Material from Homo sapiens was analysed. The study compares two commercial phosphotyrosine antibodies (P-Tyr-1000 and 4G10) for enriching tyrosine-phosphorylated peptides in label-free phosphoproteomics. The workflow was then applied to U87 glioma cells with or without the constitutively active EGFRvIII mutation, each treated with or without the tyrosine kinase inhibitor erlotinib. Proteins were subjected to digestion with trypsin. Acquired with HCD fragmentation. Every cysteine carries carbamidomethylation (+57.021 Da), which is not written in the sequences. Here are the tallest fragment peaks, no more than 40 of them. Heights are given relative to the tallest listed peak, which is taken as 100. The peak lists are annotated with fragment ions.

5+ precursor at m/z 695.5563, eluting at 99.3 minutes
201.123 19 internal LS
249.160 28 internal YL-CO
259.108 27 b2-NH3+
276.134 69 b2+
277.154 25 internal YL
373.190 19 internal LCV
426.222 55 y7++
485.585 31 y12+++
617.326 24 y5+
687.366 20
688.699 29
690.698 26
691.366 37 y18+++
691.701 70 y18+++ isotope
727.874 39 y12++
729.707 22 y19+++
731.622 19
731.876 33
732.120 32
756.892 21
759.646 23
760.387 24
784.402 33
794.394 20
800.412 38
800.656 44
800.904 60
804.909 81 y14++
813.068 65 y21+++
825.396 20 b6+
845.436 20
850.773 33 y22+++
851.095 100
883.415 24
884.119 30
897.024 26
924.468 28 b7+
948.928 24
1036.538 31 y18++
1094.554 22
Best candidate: FQYLLCVLSYDPTKHPGPPFYVPHAEIER (90%)
Mods: only the fixed ones; Elemental formula: C164H237N39O43S; Calculated monoisotopic mass: 3472.7278 Da; Intensity explained: 52%; Cleavages seen: 10 of 28; Source protein: Thiopurine S-methyltransferase (TPMT, P51580); Residues: 178-206; Observed mass: 3472.745 Da; Order taken from the database: F1-Q2, Y3-C6, S9-Y10, P12-H15, P16-G17, P18-V22, P23-H24, A25-R29